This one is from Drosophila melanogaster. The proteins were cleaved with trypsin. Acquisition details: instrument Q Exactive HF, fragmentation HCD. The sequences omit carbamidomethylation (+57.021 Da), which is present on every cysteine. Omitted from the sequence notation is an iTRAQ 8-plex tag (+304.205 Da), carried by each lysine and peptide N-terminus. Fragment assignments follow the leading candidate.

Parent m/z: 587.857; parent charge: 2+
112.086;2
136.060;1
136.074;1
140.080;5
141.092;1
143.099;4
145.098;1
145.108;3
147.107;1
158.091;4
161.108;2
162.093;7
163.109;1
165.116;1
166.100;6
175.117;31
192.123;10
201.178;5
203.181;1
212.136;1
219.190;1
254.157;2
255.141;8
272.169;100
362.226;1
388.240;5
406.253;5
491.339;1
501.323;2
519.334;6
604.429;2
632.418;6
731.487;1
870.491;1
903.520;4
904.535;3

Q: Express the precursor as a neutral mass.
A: First m/z − 1.00728, then × 2: 1173.699 Da.

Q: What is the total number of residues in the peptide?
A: A total of 8 residues.

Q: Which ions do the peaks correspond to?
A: y1 +R at 175.117, y2 +P at 272.169, b1 +T at 406.253, b2 +L at 519.334, b3 +L at 632.418, b4 +V at 731.487, b6 +GD at 903.520, y1-17 at 158.091, y2-18 at 254.157, y2-17 at 255.141, b2-18 at 501.323, a2 at 491.339, a3 at 604.429, immonium R-17 at 112.086

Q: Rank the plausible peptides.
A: TLLVGDPR [confident, 99%]

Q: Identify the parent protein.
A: Small ribosomal subunit protein uS9 (RpS16, Q9W237), residues 120 to 127.

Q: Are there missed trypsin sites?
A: No missed cleavages.

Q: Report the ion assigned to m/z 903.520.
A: Peak m/z 903.520 -> b6: the first 6 residues (TLLVGD), charge 1+.

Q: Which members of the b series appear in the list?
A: b1, b2, b3, b4 and b6.